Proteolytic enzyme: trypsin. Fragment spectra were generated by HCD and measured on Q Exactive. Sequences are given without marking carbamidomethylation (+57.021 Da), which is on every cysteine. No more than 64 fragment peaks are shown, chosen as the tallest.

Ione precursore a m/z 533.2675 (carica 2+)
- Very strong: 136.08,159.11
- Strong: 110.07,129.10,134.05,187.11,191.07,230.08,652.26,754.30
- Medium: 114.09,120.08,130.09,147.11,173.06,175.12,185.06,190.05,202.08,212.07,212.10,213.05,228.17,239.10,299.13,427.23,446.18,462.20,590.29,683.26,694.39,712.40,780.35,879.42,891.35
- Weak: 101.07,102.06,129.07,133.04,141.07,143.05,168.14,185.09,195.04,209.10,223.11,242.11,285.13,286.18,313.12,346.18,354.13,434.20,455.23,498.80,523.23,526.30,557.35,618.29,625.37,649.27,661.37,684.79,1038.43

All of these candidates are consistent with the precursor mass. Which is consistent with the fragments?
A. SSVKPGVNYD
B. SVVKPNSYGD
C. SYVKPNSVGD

B, i.e. SVVKPNSYGD. Matched b and y fragment ions: 1 for A, 10 for B and 2 for C.

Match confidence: 99%
Fragment ions:
134.05 y1
191.07 y2
354.13 y3
652.26 y6
780.35 y7
879.42 y8
187.11 b2
286.18 b3
625.37 b6
712.40 b7
173.06 y2-H2O
694.39 b7-H2O
159.11 a2
202.08 internal NS
212.10 internal PN
228.17 internal VK
299.13 internal PNS
427.23 internal KPNS
462.20 internal PNSY
136.08 imm(Y)